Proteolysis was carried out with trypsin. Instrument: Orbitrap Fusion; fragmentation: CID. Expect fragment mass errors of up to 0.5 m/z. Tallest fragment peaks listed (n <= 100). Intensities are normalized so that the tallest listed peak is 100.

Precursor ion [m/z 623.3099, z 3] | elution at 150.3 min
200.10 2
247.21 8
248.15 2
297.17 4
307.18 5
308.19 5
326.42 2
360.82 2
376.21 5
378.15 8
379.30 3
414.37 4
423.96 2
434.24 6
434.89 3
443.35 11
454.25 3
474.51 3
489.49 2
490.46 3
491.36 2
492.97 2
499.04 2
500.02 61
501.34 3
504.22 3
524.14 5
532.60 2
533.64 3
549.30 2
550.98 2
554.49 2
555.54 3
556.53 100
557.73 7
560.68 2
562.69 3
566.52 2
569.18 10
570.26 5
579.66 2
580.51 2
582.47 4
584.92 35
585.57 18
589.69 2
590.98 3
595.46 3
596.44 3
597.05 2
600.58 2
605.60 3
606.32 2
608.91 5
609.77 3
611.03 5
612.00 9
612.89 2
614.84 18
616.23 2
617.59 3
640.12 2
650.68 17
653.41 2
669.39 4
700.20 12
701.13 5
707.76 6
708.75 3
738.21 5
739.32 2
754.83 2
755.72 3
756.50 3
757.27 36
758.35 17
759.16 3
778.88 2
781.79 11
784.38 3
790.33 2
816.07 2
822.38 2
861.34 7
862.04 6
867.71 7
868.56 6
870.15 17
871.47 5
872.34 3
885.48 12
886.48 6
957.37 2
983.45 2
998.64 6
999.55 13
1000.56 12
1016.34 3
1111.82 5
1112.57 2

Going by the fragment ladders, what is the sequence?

The precursor's neutral mass is 1866.908 Da, given m/z 623.3099 and charge 3+.

y series (read from the C-terminus; start 19.018, water plus a proton):
y2 307.18: +288.16 = possibly C(+57.02) + Q (order not shown)
y3 454.25: +147.07 = F
y4 569.18: +114.93 = D
y5 700.20: +131.02 = M
y6 757.27: +57.07 = G
y8 983.45: +226.18 = possibly E + P, or L/I + L/I (order not shown)
y9 1112.57: +129.12 = E
From the end of the y ladder to the whole peptide (MH+): 755.35 = a stretch that the mass alone does not identify

Stepping through the b ions from the N-terminus, beginning from a proton (1.007):
b2 414.37: +413.36 = possibly A + L/I, or P + S, after taking off the terminal +229.16 (order not shown)
b4 582.47: +168.10 = possibly A + P (order not shown)
b5 669.39: +86.92 = S
b7 885.48: +216.09 = possibly D + T, or E + S (order not shown)
b8 998.64: +113.16 = L/I

Across the two ladders, b 669.39 to the complement of y 1112.57: 86.96 = S
Across the two ladders, b 998.64 to the complement of y 757.27: 113.01 = L/I

The steps fix <413.36><168.10>SSELLGMDF<288.16>, where a mass stands for residues that they leave open. Mass does not tell L from I, so L stands for either.

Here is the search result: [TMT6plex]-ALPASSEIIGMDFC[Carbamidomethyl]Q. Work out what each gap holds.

[TMT6plex]-AL accounts for the 413.36 gap (calc. 413.284).
PA accounts for the 168.10 gap (calc. 168.090).
C[Carbamidomethyl]Q accounts for the 288.16 gap (calc. 288.089).
Whole peptide: calculated 1866.906 Da, measured 1866.908.

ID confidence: 99%
Ion assignments: 307.18 = y(2), 414.37 = b(2), 443.35 = b(7)^2+, 454.25 = y(3), 500.02 = b(8)^2+, 556.53 = b(9)^2+, 569.18 = y(4), 582.47 = b(4), 584.92 = b(10)^2+, 650.68 = b(11)^2+, 669.39 = b(5), 700.20 = y(5), 701.13 = y(5) iso1, 757.27 = y(6), 758.35 = y(6) iso1, 781.79 = b(13)^2+, 885.48 = b(7), 886.48 = b(7) iso1, 983.45 = y(8), 998.64 = b(8), 1112.57 = y(9)